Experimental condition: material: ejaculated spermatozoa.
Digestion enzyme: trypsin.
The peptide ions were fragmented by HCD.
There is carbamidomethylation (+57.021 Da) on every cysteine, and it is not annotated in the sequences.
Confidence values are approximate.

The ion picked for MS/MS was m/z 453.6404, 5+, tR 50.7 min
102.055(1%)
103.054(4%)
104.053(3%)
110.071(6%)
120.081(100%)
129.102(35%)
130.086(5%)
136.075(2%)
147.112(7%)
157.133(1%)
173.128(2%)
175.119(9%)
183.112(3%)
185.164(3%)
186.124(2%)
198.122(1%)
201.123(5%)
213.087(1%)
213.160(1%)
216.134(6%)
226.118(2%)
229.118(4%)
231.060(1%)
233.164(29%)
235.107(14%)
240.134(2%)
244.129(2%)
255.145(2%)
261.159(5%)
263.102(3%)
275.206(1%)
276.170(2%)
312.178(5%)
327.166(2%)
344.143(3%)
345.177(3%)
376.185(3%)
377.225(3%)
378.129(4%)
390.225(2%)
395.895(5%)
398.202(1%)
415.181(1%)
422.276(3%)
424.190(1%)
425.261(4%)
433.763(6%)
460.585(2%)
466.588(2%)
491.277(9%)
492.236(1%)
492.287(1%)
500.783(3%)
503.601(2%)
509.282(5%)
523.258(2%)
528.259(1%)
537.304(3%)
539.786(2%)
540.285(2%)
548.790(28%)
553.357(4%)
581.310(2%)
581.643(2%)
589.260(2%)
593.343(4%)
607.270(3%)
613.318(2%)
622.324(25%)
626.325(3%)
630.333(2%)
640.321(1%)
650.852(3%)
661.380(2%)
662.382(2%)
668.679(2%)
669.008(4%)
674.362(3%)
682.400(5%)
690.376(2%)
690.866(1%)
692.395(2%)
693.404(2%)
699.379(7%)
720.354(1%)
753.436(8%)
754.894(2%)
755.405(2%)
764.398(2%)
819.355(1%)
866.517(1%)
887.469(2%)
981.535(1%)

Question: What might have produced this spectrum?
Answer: FLDFSKEPN[+0.9840]GKINVHDFKK [99%]

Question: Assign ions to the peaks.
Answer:
- 147.112: y1 +K
- 275.206: y2 +K
- 422.276: y3 +F
- 537.304: y4 +D
- 674.362: y5 +H
- 887.469: y7 +NV
- 500.783: y8++ +I
- 593.343: y10++ +GK
- 395.895: y10+++
- 650.852: y11++ +N[+0.9840]
- 699.379: y12++ +P
- 466.588: y12+++
- 581.310: y15+++ +SKE
- 630.333: y16+++ +F
- 668.679: y17+++ +D
- 261.159: b2 +FL
- 376.185: b3 +D
- 523.258: b4 +F
- 129.102: y1-H2O
- 130.086: y1-NH3
- 690.376: y12-H2O++
- 690.866: y12-NH3++
- 754.894: y13-H2O++
- 233.164: a2
- 186.124: internal-GK
- 198.122: internal-SK-H2O
- 201.123: internal-LD-CO
- 213.087: internal-PN[+0.9840]
- 216.134: internal-SK
- 229.118: internal-LD
- 235.107: internal-FS
- 263.102: internal-DF
- 276.170: internal-FK
- 327.166: internal-SKE-H2O
- 345.177: internal-SKE
- 398.202: internal-PN[+0.9840]GK
- 528.259: internal-HDFK
- 102.055: immonium E
- 110.071: immonium H
- 120.081: immonium F
- 581.643: y15+++ M+1
- 669.008: y17+++ M+1

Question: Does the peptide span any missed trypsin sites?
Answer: Cleavage did not occur after K6, K11 and K18; the total is 3.

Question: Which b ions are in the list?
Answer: b2, b3 and b4.